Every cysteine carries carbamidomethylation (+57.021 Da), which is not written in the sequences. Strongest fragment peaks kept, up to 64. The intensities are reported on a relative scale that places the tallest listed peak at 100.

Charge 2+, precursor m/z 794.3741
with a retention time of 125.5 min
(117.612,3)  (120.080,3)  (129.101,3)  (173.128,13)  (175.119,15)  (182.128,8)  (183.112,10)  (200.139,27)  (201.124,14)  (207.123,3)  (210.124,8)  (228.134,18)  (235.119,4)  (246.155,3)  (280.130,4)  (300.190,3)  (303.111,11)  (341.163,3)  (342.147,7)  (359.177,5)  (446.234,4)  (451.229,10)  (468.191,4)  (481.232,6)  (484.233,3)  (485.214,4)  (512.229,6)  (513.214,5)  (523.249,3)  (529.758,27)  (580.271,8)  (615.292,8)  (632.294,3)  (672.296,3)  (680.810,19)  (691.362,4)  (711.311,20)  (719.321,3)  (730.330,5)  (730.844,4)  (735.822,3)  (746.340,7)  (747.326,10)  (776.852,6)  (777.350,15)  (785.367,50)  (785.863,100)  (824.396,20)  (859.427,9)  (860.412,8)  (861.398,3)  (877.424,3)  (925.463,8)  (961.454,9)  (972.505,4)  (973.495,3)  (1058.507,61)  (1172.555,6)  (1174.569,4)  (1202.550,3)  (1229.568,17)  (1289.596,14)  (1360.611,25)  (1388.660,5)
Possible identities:
#1 QVMGNPHLMEFER (99%)
Molecular formula: C68H106N20O20S2 | Explained intensity: 76% | Cleavages seen: 10 of 12 | Residues whose order the peaks leave open: Q1-V2, F11-E12
Explained peaks: y1 at 175.119; y3 at 451.229; y4 at 580.271; y5 at 711.311; y6 at 824.396; y7 at 961.454; y7²⁺ at 481.232; y8 at 1058.507; y8²⁺ at 529.758; y9 at 1172.555; y10 at 1229.568; y10²⁺ at 615.292; y11 at 1360.611; y11²⁺ at 680.810; b2 at 228.134; b3 at 359.177; y11-NH3²⁺ at 672.296; b2-H2O at 210.124; b3-H2O at 341.163; b3-NH3 at 342.147; b5-H2O at 512.229; b5-NH3 at 513.214; b7-H2O at 746.340; b7-NH3 at 747.326; b8-H2O at 859.427; b8-NH3 at 860.412; a2 at 200.139; parent-H2O²⁺ at 785.367; parent-NH3²⁺ at 785.863; int(PH-CO) at 207.123; int(PH) at 235.119; int(MGN) at 303.111; imm. F at 120.080

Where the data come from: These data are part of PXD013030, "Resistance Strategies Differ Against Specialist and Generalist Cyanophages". Proteins were proteolysed with trypsin. Tandem mass spectra were obtained on Q Exactive by means of HCD fragmentation.